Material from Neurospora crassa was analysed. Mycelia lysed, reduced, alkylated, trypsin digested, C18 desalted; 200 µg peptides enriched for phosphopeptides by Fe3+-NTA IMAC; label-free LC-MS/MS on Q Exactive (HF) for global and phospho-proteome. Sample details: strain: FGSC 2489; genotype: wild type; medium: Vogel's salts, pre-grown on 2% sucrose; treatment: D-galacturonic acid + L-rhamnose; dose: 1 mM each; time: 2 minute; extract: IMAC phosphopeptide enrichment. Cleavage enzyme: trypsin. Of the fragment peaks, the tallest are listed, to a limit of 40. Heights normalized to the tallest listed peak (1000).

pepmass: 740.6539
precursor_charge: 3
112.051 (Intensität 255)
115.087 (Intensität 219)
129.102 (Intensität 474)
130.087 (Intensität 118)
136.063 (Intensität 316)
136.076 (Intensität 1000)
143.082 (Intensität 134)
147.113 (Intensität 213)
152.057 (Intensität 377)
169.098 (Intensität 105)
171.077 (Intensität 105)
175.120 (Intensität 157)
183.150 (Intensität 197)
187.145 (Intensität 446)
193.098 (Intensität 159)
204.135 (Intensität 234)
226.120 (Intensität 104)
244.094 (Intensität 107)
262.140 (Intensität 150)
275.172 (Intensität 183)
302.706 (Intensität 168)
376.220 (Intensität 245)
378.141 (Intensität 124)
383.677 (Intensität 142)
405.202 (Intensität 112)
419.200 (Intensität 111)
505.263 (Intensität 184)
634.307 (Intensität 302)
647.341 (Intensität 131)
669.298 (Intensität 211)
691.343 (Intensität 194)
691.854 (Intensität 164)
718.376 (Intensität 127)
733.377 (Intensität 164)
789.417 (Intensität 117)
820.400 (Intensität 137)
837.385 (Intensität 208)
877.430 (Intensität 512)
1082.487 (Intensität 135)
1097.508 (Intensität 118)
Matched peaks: 147.113: y1 +K; 204.135: y2 +G; 275.172: y3 +A; 376.220: y4 +T; 505.263: y5 +E; 634.307: y6 +E; 733.377: y7 +V; 820.400: y8 +S; 877.430: y9 +G; 1097.508: y11 +GY; 143.082: b2 +AA; 129.102: y1-H2O; 130.087: y1-NH3; 669.298: b7-H3PO4; 383.677: b8-H3PO4 2+; 837.385: b9-H3PO4; 419.200: b9-H3PO4 2+; 1082.487: b12-H3PO4; 115.087: a2; 169.098: internal-PA; 136.076: imm Y
Call: AAS(ph)EGRDPATSGYGSVEETAGK 0.99
Formula: C87H139N26O40P | Monoisotopic mass: 2218.9380 Da | Explained intensity: 59% | Cleavages seen: 11 of 21 | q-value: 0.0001 | Observed mass: 2218.940 Da | Residues the ladder does not order: S3-S11, G12-Y13